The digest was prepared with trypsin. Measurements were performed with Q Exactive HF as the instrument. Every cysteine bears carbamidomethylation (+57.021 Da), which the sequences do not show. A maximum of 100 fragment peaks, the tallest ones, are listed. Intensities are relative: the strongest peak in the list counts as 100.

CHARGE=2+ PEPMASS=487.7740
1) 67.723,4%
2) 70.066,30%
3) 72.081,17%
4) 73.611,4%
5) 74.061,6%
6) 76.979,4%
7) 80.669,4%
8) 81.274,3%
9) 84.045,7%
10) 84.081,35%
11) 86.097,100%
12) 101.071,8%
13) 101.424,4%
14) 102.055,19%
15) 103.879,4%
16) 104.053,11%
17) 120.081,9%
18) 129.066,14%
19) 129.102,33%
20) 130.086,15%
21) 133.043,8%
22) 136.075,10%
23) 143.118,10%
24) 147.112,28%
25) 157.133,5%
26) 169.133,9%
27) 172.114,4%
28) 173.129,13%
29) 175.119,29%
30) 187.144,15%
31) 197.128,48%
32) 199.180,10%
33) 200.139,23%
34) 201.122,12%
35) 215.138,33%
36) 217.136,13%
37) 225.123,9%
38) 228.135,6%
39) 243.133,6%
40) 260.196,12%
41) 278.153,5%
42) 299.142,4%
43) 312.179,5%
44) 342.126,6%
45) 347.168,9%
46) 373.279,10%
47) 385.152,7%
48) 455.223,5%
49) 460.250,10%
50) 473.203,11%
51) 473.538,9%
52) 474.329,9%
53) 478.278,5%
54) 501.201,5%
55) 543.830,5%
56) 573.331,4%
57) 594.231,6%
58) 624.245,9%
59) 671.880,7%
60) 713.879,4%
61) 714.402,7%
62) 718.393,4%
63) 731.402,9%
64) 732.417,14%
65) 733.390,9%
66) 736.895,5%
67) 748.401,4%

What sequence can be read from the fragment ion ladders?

With m/z 487.7740 and charge 2+, the precursor has a neutral mass of 973.533 Da.

Starting from water plus a proton (19.018), the y series reads from the C-terminus:
y1 147.112: +128.094 = K
y2 260.196: +113.084 = L/I
y3 373.279: +113.083 = L/I
y4 474.329: +101.050 = T
y6 732.417: +258.088 = possibly E + E
From the final y ion to the full peptide (MH+): 242.12 = possibly E + L/I, or K + N (order not shown)

Together the steps give <gap 242.12><gap 258.088>TLLK, with each open stretch written as its mass. Each L may be isoleucine.

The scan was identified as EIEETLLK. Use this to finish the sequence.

242.12 = EI (calculated 242.127)
258.088 = EE (calculated 258.085)
The peptide's calculated mass is 973.533 Da.

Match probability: 0.99
Peak identities:
imm(T) 74.061
imm(E-H2O) 84.045
imm(K-NH3) 84.081
imm(L/I) 86.097
a1 102.055
y1-H2O 129.102
y1-NH3 130.086
y1 147.112
a2 215.138
b2-H2O 225.123
b2 243.133
y2 260.196
y3 373.279
y4 474.329
y6-H2O 714.402
y6 732.417